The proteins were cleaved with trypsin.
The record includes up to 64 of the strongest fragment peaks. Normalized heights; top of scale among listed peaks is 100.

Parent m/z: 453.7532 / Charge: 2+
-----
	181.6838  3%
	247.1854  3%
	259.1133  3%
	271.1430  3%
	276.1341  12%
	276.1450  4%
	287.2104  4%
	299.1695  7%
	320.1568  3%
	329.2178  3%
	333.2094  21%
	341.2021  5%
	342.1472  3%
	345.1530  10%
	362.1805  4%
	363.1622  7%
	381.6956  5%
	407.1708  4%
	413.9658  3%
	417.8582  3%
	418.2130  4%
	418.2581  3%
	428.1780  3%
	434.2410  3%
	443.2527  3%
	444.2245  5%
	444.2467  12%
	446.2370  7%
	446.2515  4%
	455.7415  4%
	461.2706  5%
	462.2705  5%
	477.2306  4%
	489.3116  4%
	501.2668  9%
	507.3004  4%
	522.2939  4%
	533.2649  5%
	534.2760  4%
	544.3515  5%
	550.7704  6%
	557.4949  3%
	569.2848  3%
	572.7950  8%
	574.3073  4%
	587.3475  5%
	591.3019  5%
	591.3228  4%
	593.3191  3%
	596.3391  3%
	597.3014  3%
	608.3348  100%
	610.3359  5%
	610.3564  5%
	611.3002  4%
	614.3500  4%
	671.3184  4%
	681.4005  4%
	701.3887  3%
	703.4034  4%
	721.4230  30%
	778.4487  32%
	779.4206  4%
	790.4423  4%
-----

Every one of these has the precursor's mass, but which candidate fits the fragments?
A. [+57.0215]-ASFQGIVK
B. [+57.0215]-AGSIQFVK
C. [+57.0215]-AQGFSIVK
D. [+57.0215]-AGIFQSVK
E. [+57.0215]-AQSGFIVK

Pick D, [+57.0215]-AGIFQSVK. Matched b and y ions: 3 for A, 2 for B, 1 for C, 8 for D and 1 for E.

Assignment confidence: 90%
Identified fragments: y3 at 333.2094 | y4 at 461.2706 | y5 at 608.3348 | y6 at 721.4230 | y7 at 778.4487 | b3 at 299.1695 | b4 at 446.2370 | b5 at 574.3073 | y4-H2O at 443.2527 | y4-NH3 at 444.2467 | y5-NH3 at 591.3228 | y6-H2O at 703.4034 | int. FQ at 276.1341 | int. FQS-H2O at 345.1530 | int. FQS at 363.1622